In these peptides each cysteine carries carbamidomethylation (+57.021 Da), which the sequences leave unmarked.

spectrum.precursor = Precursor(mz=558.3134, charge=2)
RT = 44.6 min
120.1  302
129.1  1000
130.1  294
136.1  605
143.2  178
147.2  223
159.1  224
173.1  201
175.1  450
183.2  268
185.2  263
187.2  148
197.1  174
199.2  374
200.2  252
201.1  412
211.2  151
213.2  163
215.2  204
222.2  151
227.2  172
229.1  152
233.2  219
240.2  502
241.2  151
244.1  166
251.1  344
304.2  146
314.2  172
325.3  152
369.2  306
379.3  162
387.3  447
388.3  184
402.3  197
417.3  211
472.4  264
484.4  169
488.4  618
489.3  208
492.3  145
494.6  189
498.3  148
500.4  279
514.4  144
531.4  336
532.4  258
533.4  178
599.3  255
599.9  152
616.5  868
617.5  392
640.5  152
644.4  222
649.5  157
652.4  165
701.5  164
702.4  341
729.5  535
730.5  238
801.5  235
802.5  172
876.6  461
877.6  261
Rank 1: [Gln->pyro-Glu]-QKFIQALER (confident, 99%)
Mods: cyclisation to pyroglutamate on the N-terminus
Molecular formula: C51H82N14O14
Calculated mass: 1114.6135 Da
Backbone bonds with an ion: 7 of 8
Measured neutral mass: 1114.612 Da
Residues whose order the peaks leave open: Q1-K2
Matched peaks: 120.1 immonium F, 175.1 y1, 222.2 b2-H2O, 240.2 b2, 304.2 y2, 369.2 b3-H2O, 387.3 b3, 417.3 y3, 488.4 y4, 489.3 y4 13C, 500.4 b4, 616.5 y5, 617.5 y5 13C, 729.5 y6, 730.5 y6 13C, 876.6 y7, 877.6 y7 13C

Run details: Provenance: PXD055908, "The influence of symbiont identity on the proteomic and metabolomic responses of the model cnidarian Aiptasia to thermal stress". The sample was taken from Exaiptasia diaphana. Host fraction separated from symbionts by centrifugation, freeze-dried; proteins from metabolite-extraction pellet by filter-aided prep (SDC, reduction, alkylation, trypsin), C18 desalting; nanoLC C18 gradient, Orbitrap Fusion Lumos DDA top-20 HCD, ion-trap MS2. Experimental condition: material: host tissue fraction (symbionts removed). Proteins were proteolysed with trypsin. Instrument and fragmentation method: Orbitrap Fusion Lumos, HCD. Fragment m/z values are accurate only to about 0.5.